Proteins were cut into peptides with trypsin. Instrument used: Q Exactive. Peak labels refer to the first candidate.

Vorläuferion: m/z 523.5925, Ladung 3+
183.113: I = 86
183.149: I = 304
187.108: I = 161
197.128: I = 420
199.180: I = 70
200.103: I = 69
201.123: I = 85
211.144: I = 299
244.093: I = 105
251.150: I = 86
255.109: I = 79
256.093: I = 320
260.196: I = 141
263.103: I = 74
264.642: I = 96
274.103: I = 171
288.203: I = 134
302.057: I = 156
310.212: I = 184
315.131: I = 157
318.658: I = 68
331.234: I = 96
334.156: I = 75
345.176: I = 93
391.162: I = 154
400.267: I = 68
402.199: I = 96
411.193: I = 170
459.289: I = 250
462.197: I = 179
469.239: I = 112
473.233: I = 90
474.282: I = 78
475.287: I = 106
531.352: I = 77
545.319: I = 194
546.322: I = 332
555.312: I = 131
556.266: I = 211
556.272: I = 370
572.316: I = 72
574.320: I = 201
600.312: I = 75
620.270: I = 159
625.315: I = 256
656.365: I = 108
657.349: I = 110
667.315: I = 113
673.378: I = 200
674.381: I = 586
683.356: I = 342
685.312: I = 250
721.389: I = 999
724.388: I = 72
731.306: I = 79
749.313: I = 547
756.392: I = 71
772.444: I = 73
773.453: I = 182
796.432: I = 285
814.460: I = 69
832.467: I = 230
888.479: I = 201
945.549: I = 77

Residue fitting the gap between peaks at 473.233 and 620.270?
A gap of 147.037 fits methionine (M) with oxidation, residue mass 147.035.

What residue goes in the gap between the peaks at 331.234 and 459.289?
The gap comes to 128.055. The residue that fits is glutamine (Q), residue mass 128.059.

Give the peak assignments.
260.196 → y2
331.234 → y3
459.289 → y4
574.320 → y5
721.389 → y6
402.199 → b4
473.233 → b5
620.270 → b6
749.313 → b7
556.272 → b6-CH4SO
685.312 → b7-CH4SO
731.306 → b7-H2O
315.131 → int. DQA
391.162 → int. FDQ
462.197 → int. FDQA

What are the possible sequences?
SGKEAM[Oxidation]EVFDQALK
ID confidence: 99%
Other contenders: none